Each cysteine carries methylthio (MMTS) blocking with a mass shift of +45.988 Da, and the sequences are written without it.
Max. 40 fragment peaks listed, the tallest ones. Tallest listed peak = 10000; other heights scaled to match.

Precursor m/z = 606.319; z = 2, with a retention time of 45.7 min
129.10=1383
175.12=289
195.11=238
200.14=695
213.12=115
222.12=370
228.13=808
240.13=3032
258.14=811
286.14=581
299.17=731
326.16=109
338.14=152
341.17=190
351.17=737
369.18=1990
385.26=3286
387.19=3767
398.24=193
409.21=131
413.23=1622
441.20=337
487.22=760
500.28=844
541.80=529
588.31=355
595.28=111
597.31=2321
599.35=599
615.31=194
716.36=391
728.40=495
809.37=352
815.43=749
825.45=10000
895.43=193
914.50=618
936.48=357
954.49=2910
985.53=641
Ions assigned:
y1	175.12
b2-H2O	240.13
b2	258.14
b3-H2O	369.18
y3	385.26
b3	387.19
y7^2	413.23
int. PEVD	441.20
y4	500.28
y9^2	541.80
b5-H2O	595.28
parent-H2O^2	597.31
y5	599.35
y6	728.40
b7-H2O	809.37
y7	825.45
y8-H2O	936.48
y8	954.49
Sequence: EKEPEVDPLR
How sure: 0.99
Formula: C52H86N14O19
Calculated mass: 1210.6194 Da
Intensity explained: 77%
Neutral mass: 1210.623 Da

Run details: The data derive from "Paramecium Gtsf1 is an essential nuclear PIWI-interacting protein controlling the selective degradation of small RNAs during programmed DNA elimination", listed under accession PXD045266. Sample: Paramecium triaurelia. The sample: strain: 51; material: whole cells; time: about 1.5 h before onset of autogamy; extract: anti-FLAG immunoprecipitation. Digestion was done with trypsin. Mass spectrometer: LTQ Orbitrap Elite.